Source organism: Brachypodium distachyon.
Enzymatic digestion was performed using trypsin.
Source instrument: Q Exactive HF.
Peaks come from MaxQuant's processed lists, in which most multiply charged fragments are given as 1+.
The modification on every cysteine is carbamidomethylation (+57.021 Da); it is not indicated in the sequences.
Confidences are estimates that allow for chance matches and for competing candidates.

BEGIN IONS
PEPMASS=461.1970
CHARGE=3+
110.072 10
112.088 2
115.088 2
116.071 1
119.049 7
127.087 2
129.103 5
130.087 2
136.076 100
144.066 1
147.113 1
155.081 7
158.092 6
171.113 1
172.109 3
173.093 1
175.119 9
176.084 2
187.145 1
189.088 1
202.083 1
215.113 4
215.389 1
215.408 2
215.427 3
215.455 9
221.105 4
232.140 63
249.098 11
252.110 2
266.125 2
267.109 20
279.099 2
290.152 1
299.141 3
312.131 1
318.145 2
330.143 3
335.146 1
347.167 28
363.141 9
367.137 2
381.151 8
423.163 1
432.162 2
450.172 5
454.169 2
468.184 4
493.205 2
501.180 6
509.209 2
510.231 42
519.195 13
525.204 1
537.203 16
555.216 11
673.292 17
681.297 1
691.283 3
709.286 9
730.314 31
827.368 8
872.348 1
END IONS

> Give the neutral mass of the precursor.
1380.569 Da, which is the difference m/z − 1.00728 multiplied by 3.

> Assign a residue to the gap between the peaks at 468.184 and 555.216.
It works out to 87.032, which fits serine (S) (residue mass 87.032).

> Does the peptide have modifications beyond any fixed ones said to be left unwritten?
No, none.

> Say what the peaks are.
175.119 y1
232.140 y2
347.167 y3
510.231 y4
673.292 y5
730.314 y6
827.368 y7
267.109 b2
381.151 b3
468.184 b4
555.216 b5
709.286 b7
872.348 b8
158.092 y1-NH3
215.113 y2-NH3
330.143 y3-NH3
493.205 y4-NH3
249.098 b2-H2O
363.141 b3-H2O
450.172 b4-H2O
537.203 b5-H2O
691.283 b7-H2O
509.209 b9-H2O(2+)
681.297 a7
127.087 internal-PG-CO
155.081 internal-PG
202.083 internal-NS
252.110 internal-HN
279.099 internal-YD
318.145 internal-PGY
110.072 H immonium
112.088 R-NH3 immonium
136.076 Y immonium

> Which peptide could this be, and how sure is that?
  EHNSSPGYYDGR - very strong, 99%

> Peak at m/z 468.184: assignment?
For m/z 468.184, the assignment is b4: the first 4 residues (EHNS), charge 1+.

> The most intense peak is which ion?
The signal at m/z 136.076 is annotated Y immonium: the immonium ion of tyrosine.

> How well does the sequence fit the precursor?
The computed m/z is 461.1971; the error is therefore -0.2 ppm.

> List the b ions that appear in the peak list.
b2, b3, b4, b5, b7 and b8.